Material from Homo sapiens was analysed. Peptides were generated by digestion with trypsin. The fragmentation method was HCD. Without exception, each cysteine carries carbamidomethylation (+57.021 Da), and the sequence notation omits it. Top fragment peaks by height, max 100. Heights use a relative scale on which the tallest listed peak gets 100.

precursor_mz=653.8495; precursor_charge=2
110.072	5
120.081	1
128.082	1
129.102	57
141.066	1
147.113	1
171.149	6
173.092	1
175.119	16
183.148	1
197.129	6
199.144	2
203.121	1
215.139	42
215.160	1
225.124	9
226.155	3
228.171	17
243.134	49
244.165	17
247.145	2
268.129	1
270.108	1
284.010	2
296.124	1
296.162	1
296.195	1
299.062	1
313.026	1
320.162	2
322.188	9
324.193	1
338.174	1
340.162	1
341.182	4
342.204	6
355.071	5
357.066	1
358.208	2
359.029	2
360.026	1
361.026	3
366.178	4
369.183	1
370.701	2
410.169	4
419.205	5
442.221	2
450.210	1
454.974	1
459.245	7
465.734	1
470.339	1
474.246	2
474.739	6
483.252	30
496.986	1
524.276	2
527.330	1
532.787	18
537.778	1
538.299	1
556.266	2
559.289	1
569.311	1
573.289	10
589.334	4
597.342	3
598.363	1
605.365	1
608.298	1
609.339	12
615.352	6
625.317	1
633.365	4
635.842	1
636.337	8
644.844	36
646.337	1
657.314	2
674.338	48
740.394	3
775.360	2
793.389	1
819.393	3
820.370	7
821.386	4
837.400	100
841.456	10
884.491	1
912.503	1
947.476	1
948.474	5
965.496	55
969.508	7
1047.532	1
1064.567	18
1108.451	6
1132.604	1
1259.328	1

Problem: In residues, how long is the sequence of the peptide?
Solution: Peptide length = 10 residues.

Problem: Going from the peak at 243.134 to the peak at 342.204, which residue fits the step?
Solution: The residue matching the gap of 99.070 is valine (V), residue mass 99.068.

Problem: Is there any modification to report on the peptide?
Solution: The answer is no.

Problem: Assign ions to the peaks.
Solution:
y1+ +R	175.119
y2+ +F	322.188
y3+ +H	459.245
y4+ +N	573.289
y5+ +T	674.338
y6+ +Y	837.400
y6++	419.205
y7+ +K	965.496
y7++	483.252
y8+ +V	1064.567
y8++	532.787
y9++ +L	589.334
b2+ +EL	243.134
b3+ +V	342.204
b5+ +KY	633.365
y3-NH3+	442.221
y4-NH3+	556.266
y5-NH3+	657.314
y6-H2O+	819.393
y6-NH3+	820.370
y7-NH3+	948.474
y7-H2O++	474.246
y7-NH3++	474.739
y8-NH3+	1047.532
y8-NH3++	524.276
b2-H2O+	225.124
b3-H2O+	324.193
b5-H2O+	615.352
a2+	215.139
a5+	605.365
prec-H2O++	644.844
internal-VK	228.171
imm H	110.072
imm F	120.081

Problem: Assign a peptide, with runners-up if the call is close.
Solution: ELVKYTNHFR
Conf.: firm

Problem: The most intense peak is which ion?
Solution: The peak at m/z 837.400 comes from y6+, that is, the last 6 residues (YTNHFR), charge 1+.

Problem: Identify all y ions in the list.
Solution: y1, y2, y3, y4, y5, y6, y7, y8 and y9.